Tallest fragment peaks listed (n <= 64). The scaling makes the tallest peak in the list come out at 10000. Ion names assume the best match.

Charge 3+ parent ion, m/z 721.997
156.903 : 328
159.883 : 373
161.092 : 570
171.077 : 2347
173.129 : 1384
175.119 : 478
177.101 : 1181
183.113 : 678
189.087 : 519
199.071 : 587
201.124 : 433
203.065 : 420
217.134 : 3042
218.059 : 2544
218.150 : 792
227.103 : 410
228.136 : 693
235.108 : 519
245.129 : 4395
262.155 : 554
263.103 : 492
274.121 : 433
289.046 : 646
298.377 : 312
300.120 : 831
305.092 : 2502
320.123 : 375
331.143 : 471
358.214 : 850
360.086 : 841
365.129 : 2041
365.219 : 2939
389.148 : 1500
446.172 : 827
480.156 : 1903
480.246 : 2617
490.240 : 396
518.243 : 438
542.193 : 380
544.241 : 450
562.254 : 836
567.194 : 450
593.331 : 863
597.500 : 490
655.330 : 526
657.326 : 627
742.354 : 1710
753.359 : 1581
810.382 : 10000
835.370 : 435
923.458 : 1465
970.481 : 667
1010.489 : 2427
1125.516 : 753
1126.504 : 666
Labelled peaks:
mz,ion
218.15,y2
365.22,y3
183.11,y3++
480.25,y4
593.33,y5
753.36,y6
810.38,y7
923.46,y8
1010.49,y9
1125.52,y10
189.09,b2
562.25,b5
835.37,b7
201.12,y2-NH3
171.08,b2-H2O
300.12,b3-H2O
544.24,b5-H2O
657.33,b6-H2O
161.09,a2
203.07,internal-DS
217.13,internal-PF-CO
218.06,internal-C[+57.0215]G
227.10,internal-EP
235.11,internal-FD-CO
245.13,internal-PF
263.10,internal-FD
274.12,internal-IC[+57.0215]
320.12,internal-GFD
331.14,internal-IC[+57.0215]G
358.21,internal-PFI
365.13,internal-C[+57.0215]GF
389.15,internal-C[+57.0215]ID
446.17,internal-GC[+57.0215]ID
480.16,internal-C[+57.0215]GFD
518.24,internal-PFIC[+57.0215]
Peptide call: TSEPFIC[+57.0215]GFDSIGC[+57.0215]IDFAK
ID confidence: very high, 99%
Competing matches: n/a
Modified residues: carbamidomethylation on C7 and carbamidomethylation on C14
Molecular formula: C96H142N22O31S2
Explained intensity: 77%
Cleavages seen: 12 of 18
Taxon: Sordaria macrospora
Precursor neutral mass: 2162.969 Da
Order not fixed by the main ion series: T1-S2, E3-F5, I6-C7, G8-F9, A18-K19

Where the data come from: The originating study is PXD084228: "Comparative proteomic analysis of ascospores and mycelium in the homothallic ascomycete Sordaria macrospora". Species sampled: Sordaria macrospora. Sample details: genotype: wild type; medium: SWG medium. Digest: trypsin. Setup: Q Exactive HF, HCD.